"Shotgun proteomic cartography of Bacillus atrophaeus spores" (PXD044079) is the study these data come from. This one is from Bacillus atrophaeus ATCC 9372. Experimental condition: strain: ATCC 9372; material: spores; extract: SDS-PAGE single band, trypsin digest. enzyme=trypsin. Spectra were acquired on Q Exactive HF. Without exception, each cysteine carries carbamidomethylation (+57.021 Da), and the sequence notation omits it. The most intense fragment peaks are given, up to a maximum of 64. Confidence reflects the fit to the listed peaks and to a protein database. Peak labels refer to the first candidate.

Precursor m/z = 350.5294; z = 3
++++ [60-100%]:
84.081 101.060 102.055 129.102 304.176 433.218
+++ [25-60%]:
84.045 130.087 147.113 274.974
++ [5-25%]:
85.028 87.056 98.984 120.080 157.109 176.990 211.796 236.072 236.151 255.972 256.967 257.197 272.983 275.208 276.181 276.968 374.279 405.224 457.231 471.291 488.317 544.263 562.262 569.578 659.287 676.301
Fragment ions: 147.113: y1 | 275.208: y2 | 374.279: y3 | 488.317: y4 | 304.176: b2 | 433.218: b3 | 562.262: b4 | 676.301: b5 | 129.102: y1-18 | 130.087: y1-17 | 257.197: y2-18 | 471.291: y4-17 | 236.151: y4-17^2 | 659.287: b5-17 | 276.181: a2 | 405.224: a3 | 84.045: imm. E-18 | 84.081: imm. K-17 | 87.056: imm. N | 102.055: imm. E | 120.080: imm. F
Candidate: RFEENVKK
Match probability: 99%
Not ruled out: none found
Molecular formula: C46H76N14O14 | Theoretical neutral mass: 1048.5665 Da | Matched intensity: 71% | Bonds covered: 6 of 7 | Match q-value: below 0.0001 | Protein: Cytidylate kinase (cmk, A0ABM5LY80) | Neutral mass: 1048.566 Da | Residues the ladder does not order: R1-F2